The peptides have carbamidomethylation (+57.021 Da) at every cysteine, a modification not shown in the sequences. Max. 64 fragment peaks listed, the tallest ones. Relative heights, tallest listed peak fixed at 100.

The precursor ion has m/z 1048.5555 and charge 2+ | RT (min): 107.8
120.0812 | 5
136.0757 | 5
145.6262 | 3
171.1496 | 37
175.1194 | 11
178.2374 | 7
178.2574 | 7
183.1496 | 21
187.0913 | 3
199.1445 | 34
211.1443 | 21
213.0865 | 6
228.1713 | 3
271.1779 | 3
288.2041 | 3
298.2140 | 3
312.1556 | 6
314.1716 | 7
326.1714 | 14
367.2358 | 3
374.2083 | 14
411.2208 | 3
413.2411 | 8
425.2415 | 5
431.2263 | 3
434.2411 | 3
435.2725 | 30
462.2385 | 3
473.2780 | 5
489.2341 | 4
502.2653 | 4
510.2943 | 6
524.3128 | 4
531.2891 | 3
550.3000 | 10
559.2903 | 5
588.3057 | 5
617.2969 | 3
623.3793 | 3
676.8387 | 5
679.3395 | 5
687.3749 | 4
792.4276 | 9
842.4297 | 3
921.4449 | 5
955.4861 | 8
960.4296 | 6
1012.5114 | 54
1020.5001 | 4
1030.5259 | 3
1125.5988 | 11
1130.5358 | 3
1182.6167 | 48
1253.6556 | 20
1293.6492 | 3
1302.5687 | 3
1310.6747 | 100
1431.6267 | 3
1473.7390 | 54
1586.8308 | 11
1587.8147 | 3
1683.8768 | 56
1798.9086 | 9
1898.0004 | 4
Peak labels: 175.1194 is y1 +R, 288.2041 is y2 +L, 435.2725 is y3 +F, 550.3000 is y4 +D, 679.3395 is y5 +E, 792.4276 is y6 +L, 955.4861 is y7 +Y, 1012.5114 is y8 +G, 1125.5988 is y9 +I, 1182.6167 is y10 +G, 1253.6556 is y11 +A, 1310.6747 is y12 +G, 1473.7390 is y13 +Y, 1586.8308 is y14 +L, 1683.8768 is y15 +P, 1798.9086 is y16 +D, 199.1445 is b2 +VV, 298.2140 is b3 +V, 413.2411 is b4 +D, 510.2943 is b5 +P, 623.3793 is b6 +L, 271.1779 is y2-NH3, 1293.6492 is y12-NH3, 171.1496 is a2, 183.1496 is int(PL-CO), 211.1443 is int(PL), 213.0865 is int(DP), 312.1556 is int(VDP), 314.1716 is int(VVD), 326.1714 is int(DPL), 374.2083 is int(PLY), 425.2415 is int(VDPL), 489.2341 is int(DPLY), 502.2653 is int(PLYGA), 559.2903 is int(PLYGAG), 120.0812 is immonium F, 136.0757 is immonium Y
Best hit: VVVDPLYGAGIGYLEDFLR (confidence 99%)
Modified residues: none
Precursor mass error: -1.2 ppm
Backbone bonds with an ion: 17 of 18
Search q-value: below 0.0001
Observed mass: 2095.096 Da
Order not fixed by the main ion series: none

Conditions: The biological source of the sample is Moorella thermoacetica ATCC 39073. The enzyme used for digestion was trypsin. Fragmentation was carried out by HCD, with Orbitrap Fusion Lumos as the instrument.